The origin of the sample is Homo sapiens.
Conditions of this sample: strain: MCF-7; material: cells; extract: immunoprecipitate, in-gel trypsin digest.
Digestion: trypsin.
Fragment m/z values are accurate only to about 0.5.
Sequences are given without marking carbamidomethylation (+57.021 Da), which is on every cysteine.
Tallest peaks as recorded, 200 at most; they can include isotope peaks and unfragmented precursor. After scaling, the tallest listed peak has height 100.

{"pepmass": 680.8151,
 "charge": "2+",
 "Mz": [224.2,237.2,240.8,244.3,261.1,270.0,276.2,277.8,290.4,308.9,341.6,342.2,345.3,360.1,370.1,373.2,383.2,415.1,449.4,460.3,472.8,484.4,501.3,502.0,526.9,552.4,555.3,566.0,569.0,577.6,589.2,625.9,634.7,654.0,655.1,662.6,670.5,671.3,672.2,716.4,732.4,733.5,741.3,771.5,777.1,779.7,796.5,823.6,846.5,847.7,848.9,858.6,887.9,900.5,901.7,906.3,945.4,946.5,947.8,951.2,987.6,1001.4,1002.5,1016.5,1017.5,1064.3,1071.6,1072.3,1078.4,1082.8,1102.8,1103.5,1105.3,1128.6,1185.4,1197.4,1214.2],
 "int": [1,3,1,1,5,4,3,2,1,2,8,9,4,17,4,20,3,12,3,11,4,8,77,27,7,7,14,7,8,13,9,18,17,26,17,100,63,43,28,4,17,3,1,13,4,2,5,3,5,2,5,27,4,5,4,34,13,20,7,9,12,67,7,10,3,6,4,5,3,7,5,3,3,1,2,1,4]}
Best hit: (+42.01)-ESTPGDSPSTVNK
Reliability: moderate, 65%
Precursor neutral mass: 1359.616 Da
Annotation: y_2 261.1, y_7 732.4, y_10++ 501.3, b_7 716.4, b_9 900.5, b_12-NH3 1197.4, b_3-H2O or y_3-H2O 342.2, b_3 or y_3 360.1, y_10 or b_10 1001.4, y_7 iso1 733.5